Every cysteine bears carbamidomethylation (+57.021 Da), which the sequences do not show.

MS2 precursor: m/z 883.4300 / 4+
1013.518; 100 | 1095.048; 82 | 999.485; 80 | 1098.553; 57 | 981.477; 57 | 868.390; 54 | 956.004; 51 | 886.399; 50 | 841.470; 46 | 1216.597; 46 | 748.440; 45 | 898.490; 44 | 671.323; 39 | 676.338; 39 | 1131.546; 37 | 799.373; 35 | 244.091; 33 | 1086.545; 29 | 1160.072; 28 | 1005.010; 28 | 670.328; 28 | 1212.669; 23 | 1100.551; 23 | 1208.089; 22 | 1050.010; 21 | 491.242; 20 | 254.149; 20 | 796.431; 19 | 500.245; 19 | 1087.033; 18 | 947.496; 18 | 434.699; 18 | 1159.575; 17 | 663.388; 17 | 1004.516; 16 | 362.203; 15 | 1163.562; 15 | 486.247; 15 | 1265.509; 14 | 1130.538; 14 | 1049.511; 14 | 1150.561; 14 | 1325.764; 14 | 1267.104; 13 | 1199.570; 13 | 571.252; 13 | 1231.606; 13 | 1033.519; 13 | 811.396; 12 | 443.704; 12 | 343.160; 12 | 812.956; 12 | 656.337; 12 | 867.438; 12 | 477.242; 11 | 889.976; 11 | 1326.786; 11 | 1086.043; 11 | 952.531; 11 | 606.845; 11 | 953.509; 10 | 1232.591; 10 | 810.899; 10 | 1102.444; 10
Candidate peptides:
  FAHTNVESLVNEYDDNGEGIILFRPSHLTNK selected as M+1 (confidence 85%)
  FAHTNVESLVN(+0.98)EYDDNGEGIILFRPSHLTNK (confidence 5%)
Mods: none
Molecular formula: C156H237N43O51
From protein: Protein disulfide-isomerase A3 (PDIA3, P30101)
Location: 184-214
Species: Homo sapiens
Neutral mass: 3529.691 Da (M+1 peak)
Order not shown by the fragments: F1-V6, G19-I20, L22-F23, P25-L28, T29-K31
Annotation, taking the likeliest candidate:
  1013.52 y18^2+
  1095.05 y19^2+
  999.49 b9
  1098.55 b10
  981.48 b9-H2O
  868.39 b8-H2O
  956.00 y17^2+
  886.40 b8
  841.47 y15^2+
  1216.60 y21^2+
  748.44 y13^2+
  898.49 y16^2+
  671.32 b12^2+
  799.37 b7
  244.09 internal NE
  1086.55 y19-NH3^2+
  1160.07 y20^2+ isotope
  1005.01 y18-NH3^2+
  670.33 b6
  1212.67 y10
  1208.09 y21-NH3^2+
  491.24 b9-H2O^2+
  796.43 y7
  500.25 b9^2+
  947.50 y17-NH3^2+
  434.70 b8-H2O^2+
  1159.58 y20^2+
  663.39 y11^2+
  1004.52 y18-H2O^2+
  362.20 y3
  1150.56 y20-H2O^2+
  1325.76 y11
  811.40 y21^3+
  443.70 b8^2+
  343.16 internal NVE
  812.96 y14^2+
  889.98 y16-NH3^2+
  1086.04 y19-H2O^2+
  952.53 y8
  606.85 y10^2+

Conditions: The sample is from Homo sapiens. Fragmented by HCD.